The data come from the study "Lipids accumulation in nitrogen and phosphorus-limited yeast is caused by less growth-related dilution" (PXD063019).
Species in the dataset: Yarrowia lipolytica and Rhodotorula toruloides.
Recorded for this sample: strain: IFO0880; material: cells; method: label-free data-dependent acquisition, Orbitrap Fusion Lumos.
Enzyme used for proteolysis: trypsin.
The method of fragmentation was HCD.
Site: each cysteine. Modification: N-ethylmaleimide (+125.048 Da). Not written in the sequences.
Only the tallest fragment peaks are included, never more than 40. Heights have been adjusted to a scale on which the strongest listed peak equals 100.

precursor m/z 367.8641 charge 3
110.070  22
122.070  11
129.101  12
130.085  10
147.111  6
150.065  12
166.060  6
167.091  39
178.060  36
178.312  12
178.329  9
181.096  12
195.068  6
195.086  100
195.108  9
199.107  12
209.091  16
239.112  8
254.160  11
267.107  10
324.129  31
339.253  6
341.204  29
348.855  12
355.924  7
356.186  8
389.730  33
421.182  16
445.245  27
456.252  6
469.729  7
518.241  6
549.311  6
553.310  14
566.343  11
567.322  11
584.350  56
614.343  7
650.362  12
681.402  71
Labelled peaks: 147.111 is y1+ +K, 584.350 is y5+, 681.402 is y6+ +P, 341.204 is y6++, 389.730 is y7++ +P, 348.855 is y9+++ +HE, 195.086 is b2+ +GH, 324.129 is b3+ +E, 421.182 is b4+ +P, 518.241 is b5+ +P, 129.101 is y1-H2O+, 130.085 is y1-NH3+, 566.343 is y5-H2O+, 567.322 is y5-NH3+, 445.245 is y8-H2O++, 469.729 is b9-NH3++, 167.091 is a2+, 239.112 is int HE-CO, 254.160 is int PR, 267.107 is int HE, 110.070 is imm H
Rank 1: GHEPPPRPSK, very high, 99%
Modified residues: none
Elemental formula: C48H76N16O14
Error: -2.0 ppm
Cleavages seen: 6 of 9
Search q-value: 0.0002
Measured neutral mass: 1100.570 Da